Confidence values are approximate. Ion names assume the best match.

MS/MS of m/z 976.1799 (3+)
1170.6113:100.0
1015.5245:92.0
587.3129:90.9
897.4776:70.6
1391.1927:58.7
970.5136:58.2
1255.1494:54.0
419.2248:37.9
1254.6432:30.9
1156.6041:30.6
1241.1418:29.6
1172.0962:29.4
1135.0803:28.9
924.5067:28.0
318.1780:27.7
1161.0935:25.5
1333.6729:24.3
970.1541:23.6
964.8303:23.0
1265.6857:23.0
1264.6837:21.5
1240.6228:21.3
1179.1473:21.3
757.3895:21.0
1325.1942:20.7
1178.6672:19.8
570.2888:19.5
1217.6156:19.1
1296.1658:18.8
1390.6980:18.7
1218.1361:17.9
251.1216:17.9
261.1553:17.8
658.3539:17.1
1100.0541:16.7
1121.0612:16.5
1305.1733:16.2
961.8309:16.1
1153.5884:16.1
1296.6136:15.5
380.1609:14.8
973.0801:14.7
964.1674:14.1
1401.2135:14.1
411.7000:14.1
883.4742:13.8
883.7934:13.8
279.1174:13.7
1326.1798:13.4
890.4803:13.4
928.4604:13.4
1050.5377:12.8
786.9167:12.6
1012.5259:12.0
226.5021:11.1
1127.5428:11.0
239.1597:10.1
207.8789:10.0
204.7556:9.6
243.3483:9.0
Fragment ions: y(2) +NK (261.16) | y(3) +G (318.18) | y(4) +T (419.22) | y(6) +PA (587.31) | y(7) +A (658.35) | y(10) +PAA (897.48) | y(11) +D (1012.53) | y(22)^2+ (1161.09) | y(25)^3+ +TLL (883.47) | b(2) +FM (279.12) | b(3) +T (380.16) | b(17)^2+ (1015.52) | b(20)^2+ +PAA (1135.08) | b(21)^2+ +A (1170.61) | b(23)^2+ +PA (1254.64) | b(24)^2+ +T (1305.17) | b(25)^2+ +G (1333.67) | b(26)^2+ +N (1390.70) | y(6)-NH3 (570.29) | y(24)-NH3^2+ (1265.69) | b(24)-H2O^2+ (1296.17) | b(25)-NH3^2+ (1325.19) | a(2) (251.12) | precursor-H2O^3+ (970.15) | precursor-NH3^3+ (970.51) | b(23)^2+ isotope (1255.15) | b(26)^2+ isotope (1391.19)
Shortlist:
  FMTLLGHSRPIWYVGRDPAAAPATGNK (90%)
Precursor error: +3.6 ppm
Share of listed intensity explained: 63%
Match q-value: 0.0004
Precursor neutral mass: 2925.518 Da
Order not shown by the fragments: F1-M2, G6-R16, P18-A20, P22-A23

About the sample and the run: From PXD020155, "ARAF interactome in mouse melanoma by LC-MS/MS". Organism(s): Mus musculus. Sample conditions: strain: NRAS-mutated mouse melanoma cells; material: cultured melanoma cells; medium: HAM F-12 with 10% fetal bovine serum; extract: anti-ARAF immunoprecipitation, on-bead tryptic digest. The protease used was trypsin. The peptide ions were fragmented by HCD; the mass spectrometer was Q Exactive HF-X.